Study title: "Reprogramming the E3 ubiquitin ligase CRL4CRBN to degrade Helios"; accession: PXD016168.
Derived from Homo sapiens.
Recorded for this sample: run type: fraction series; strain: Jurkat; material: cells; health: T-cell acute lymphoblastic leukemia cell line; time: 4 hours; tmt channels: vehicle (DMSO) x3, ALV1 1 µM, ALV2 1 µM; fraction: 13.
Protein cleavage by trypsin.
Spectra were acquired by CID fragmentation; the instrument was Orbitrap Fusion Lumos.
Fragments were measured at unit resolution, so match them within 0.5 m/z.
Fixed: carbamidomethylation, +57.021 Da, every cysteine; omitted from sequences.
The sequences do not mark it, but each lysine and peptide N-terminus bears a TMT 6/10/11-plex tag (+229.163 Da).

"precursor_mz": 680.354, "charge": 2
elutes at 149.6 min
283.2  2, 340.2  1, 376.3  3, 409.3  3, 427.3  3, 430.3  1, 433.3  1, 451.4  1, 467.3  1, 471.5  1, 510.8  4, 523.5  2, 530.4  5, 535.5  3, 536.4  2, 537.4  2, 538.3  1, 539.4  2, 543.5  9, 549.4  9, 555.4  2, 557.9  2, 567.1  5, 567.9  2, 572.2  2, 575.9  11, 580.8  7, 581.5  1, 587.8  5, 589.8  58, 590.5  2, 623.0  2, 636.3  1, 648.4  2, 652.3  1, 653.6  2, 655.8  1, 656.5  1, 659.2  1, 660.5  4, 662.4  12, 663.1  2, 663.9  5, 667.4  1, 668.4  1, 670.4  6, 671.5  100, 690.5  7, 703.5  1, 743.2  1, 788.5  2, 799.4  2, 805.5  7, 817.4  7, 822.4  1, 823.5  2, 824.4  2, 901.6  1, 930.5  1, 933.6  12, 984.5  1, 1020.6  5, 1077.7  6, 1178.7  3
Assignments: 409.3: y4-H2O | 427.3: y4 | 543.5: b3 | 662.4: a4 | 670.4: y6 | 671.5: prec-H2O(2+) | 690.5: b4 | 805.5: b5 | 817.4: y7 | 933.6: b6 | 1020.6: b7 | 1077.7: b8 | 1178.7: b9
Best candidate: SLIFDQSGTY, very strong, 99%
Mods: only the fixed ones
Explained intensity: 50%
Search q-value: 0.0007
Precursor neutral mass: 1358.693 Da
Order taken from the database: S1-I3